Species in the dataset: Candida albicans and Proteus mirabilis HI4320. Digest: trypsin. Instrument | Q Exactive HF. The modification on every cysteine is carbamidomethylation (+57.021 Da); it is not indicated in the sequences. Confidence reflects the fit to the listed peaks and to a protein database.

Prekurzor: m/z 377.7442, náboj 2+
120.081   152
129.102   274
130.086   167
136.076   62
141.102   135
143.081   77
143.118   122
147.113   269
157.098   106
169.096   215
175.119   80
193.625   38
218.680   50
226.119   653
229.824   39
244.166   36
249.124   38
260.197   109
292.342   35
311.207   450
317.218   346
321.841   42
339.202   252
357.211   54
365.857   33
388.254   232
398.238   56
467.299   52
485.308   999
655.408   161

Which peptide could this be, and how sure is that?
VGIPAGLK
P(correct): 99%

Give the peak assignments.
- a2+, 129.102
- y1-NH3+, 130.086
- internal-PA-CO, 141.102
- y1+, 147.113
- b2+, 157.098
- internal-PA, 169.096
- internal-PAG, 226.119
- y2+, 260.197
- y3+, 317.218
- internal-GIPA, 339.202
- y4+, 388.254
- y5+, 485.308
- y7+, 655.408

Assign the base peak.
The peak at m/z 485.308 belongs to y5+, i.e. the last 5 residues (PAGLK), charge 1+.

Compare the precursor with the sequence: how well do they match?
Since the calculated m/z is 377.7447, the error works out to -1.4 ppm.